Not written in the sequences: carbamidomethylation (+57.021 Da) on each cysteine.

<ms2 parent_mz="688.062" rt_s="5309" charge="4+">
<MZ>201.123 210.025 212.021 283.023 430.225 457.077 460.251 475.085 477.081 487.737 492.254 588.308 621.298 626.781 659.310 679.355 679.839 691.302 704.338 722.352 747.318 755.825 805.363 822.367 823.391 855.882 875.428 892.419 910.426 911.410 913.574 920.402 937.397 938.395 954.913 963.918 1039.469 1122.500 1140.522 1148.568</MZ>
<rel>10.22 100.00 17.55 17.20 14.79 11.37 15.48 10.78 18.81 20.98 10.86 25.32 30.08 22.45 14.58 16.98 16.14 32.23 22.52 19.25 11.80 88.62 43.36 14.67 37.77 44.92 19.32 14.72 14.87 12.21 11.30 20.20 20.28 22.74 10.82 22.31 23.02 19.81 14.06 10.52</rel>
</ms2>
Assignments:
460.25: y4
588.31: y5 +Q
430.23: y7++ +RD
487.74: y8++ +D
626.78: y10++ +YD
691.30: y11++ +E
755.83: y12++ +E
805.36: y13++ +V
855.88: y14++ +T
920.40: y15++ +E
963.92: y16++ +S
492.25: b4
621.30: b5 +E
722.35: b6 +T
823.39: b7 +T
910.43: b8 +S
1039.47: b9 +E
1140.52: b10 +T
747.32: y12-NH3++
954.91: y16-H2O++
704.34: b6-H2O
892.42: b8-H2O
1122.50: b10-H2O
201.12: TV internal
Proposed peptides:
1) RFSTETTSETVEEYDDRDQPTSR (0.99)
Molecular formula: C112H173N33O48; Theoretical neutral mass: 2748.2111 Da; Intensity explained: 64%; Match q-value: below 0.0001; Measured neutral mass: 2748.219 Da

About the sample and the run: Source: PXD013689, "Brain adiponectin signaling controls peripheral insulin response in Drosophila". Species sampled: Drosophila melanogaster. Recorded for this sample: material: whole larvae lysate; extract: anti-Myc immunoprecipitation. Proteolysis was carried out with trypsin. Run on Q Exactive.